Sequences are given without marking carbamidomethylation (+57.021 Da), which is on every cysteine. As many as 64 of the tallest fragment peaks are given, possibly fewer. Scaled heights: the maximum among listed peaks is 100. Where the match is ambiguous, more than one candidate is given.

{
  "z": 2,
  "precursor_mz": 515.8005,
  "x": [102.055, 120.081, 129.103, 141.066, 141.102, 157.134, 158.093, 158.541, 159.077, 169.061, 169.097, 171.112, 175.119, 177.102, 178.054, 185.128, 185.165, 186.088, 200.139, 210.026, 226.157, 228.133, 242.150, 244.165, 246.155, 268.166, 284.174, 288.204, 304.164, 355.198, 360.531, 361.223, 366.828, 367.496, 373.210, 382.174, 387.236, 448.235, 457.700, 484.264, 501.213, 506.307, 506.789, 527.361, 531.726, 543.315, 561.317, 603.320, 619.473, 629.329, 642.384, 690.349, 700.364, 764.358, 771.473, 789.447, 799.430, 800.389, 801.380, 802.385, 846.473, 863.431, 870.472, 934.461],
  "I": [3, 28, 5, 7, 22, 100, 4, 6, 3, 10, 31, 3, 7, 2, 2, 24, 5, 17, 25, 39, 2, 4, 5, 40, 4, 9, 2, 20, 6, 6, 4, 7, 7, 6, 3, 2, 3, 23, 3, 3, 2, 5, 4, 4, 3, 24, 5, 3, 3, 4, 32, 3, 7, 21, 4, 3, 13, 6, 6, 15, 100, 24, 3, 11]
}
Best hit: AIGFVGIEPK (firm, 99%)
PTMs: none
Theoretical neutral mass: 1029.5859 Da
Error: +0.5 ppm
Share of listed intensity explained: 48%
Protein match: Regulator of sigma E protease (rseP, P0AEH2)
Assignments: {"immonium E": 102.055, "immonium F": 120.081, "y1-H2O": 129.103, "a2": 157.134, "int IG": 171.112, "b2": 185.128, "y2-H2O": 226.157, "b3": 242.150, "y2": 244.165, "int GFV": 304.164, "y3-H2O": 355.198, "y3": 373.210, "p-H2O(2+)": 506.789, "y5": 543.315, "y6": 642.384, "y7": 789.447, "y8": 846.473}

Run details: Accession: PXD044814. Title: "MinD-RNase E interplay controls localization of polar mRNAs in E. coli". The sample was taken from Escherichia coli. The sample: strain: chi1488 (minicell-producing); material: minicells (cell poles); extract: anti-GFP pull-down of MS2-GFP-bound RNA, on-bead tryptic digest. The proteins underwent trypsin digestion. Acquired on Q Exactive Plus. Fragment m/z values are singly charged equivalents where a charge could be assigned, and as recorded otherwise.